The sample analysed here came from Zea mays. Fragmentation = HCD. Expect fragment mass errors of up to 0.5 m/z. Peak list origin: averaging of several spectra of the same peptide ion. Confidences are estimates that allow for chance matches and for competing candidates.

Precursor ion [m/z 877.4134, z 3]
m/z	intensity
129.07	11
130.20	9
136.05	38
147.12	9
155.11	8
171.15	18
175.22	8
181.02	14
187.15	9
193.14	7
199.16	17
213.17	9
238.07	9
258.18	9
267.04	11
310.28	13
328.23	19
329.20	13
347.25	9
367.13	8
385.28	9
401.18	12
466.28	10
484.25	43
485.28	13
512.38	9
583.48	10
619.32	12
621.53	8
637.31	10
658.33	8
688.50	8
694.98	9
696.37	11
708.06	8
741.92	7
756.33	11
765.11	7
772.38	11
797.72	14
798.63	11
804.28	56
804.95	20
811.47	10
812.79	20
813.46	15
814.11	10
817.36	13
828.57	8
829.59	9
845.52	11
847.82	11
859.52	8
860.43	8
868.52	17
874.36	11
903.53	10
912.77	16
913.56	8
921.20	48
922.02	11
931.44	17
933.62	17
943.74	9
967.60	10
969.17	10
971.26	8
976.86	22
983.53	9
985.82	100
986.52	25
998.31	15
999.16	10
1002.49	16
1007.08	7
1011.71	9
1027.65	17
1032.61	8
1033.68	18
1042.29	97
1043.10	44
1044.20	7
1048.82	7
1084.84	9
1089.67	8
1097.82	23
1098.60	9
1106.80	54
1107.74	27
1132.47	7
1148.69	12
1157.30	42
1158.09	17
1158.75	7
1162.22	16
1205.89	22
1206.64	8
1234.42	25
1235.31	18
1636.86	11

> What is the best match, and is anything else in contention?
YGPTEIESEYRYDTTELVHEAK
Estimated confidence: 99%

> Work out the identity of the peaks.
y1-H2O: 129.07
imm Y: 136.05
y1: 147.12
a2: 193.14
y3: 347.25
b4-H2O: 401.18
y4-H2O: 466.28
y4: 484.25
y4 isotope: 485.28
y5: 583.48
y6: 696.37
b7-H2O: 772.38
y20³⁺: 804.28
y13²⁺: 812.79
b8-H2O: 859.52
b15²⁺: 903.53
y15²⁺: 921.20
y16²⁺: 985.82
y9: 1027.65
y17²⁺: 1042.29
y18²⁺: 1106.80
y19²⁺: 1157.30
y20²⁺: 1205.89
y21²⁺: 1234.42